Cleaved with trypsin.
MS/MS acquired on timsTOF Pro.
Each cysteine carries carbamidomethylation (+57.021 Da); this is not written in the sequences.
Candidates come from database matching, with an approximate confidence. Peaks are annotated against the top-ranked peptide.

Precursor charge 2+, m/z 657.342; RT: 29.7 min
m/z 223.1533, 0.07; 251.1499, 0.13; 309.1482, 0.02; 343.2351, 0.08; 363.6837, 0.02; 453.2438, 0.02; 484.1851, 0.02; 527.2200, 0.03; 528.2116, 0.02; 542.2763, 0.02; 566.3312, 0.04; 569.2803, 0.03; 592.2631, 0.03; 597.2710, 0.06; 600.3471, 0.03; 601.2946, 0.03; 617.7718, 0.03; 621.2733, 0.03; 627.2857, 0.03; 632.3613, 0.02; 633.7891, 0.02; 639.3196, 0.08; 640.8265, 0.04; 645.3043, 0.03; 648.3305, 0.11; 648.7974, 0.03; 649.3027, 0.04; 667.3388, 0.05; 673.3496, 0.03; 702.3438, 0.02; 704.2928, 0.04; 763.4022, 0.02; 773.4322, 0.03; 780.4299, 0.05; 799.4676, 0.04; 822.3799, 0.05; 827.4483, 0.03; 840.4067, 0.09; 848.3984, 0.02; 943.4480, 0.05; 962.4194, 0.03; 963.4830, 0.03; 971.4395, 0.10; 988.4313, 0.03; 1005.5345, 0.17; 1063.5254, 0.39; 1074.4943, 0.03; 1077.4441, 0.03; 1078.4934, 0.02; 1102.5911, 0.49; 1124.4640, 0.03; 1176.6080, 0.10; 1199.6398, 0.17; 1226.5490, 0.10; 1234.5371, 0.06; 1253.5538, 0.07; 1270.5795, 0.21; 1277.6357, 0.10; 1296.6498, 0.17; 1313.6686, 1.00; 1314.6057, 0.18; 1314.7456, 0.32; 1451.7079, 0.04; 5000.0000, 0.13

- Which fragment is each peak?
  343.24: y3 +PVK
1063.53: y9
1176.61: y10 +L
251.15: b2 +HL
453.24: b4 +TT
566.33: b5 +L
363.68: b6^2+ +C
840.41: b7 +N
971.44: b8 +M
822.38: b7-H2O
223.15: a2
943.45: a8
648.33: p-H2O^2+
1313.67: p

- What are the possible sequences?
  1. HLTTLCNMPVK (prob. 99%)

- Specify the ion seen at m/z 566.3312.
  m/z 566.3312 is assigned as b5, that is, the first 5 residues (HLTTL), charge 1+.